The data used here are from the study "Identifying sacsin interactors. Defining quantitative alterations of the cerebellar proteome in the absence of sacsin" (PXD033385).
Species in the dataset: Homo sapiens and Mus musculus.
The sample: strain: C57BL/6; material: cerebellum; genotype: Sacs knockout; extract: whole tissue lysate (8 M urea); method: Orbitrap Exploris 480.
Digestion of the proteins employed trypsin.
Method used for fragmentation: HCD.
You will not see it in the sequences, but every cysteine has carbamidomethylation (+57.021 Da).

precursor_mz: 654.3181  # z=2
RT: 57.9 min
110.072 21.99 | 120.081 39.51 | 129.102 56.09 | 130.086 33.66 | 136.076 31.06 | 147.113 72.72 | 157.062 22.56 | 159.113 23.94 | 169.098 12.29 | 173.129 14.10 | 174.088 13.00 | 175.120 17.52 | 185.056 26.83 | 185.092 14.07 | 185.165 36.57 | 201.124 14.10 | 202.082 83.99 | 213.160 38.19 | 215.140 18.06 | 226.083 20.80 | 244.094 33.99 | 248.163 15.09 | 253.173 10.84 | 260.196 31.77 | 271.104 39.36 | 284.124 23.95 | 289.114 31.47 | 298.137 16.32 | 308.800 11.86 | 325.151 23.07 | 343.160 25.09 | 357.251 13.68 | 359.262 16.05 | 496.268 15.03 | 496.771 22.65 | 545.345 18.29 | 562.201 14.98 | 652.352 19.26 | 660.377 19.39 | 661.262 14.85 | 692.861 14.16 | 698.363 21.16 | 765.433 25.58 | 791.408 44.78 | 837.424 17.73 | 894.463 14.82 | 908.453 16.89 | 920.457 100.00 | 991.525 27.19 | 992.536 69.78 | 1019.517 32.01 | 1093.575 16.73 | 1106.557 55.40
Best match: SNSVEMDWVLK
Confidence: near certain
Competing matches: none found
Mods: none
Molecular formula: C57H90N14O19S
Theoretical neutral mass: 1306.6227 Da
Mass error: -0.8 ppm
Explained intensity: 51%
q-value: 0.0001
Peak assignments: [(147.113, "y1"), (260.196, "y2"), (359.262, "y3"), (545.345, "y4"), (660.377, "y5"), (791.408, "y6"), (920.457, "y7"), (1019.517, "y8"), (1106.557, "y9"), (202.082, "b2"), (289.114, "b3"), (129.102, "y1-H2O"), (130.086, "y1-NH3"), (185.056, "b2-NH3"), (271.104, "b3-H2O"), (174.088, "a2"), (185.165, "int(VL-CO)"), (213.160, "int(VL)")]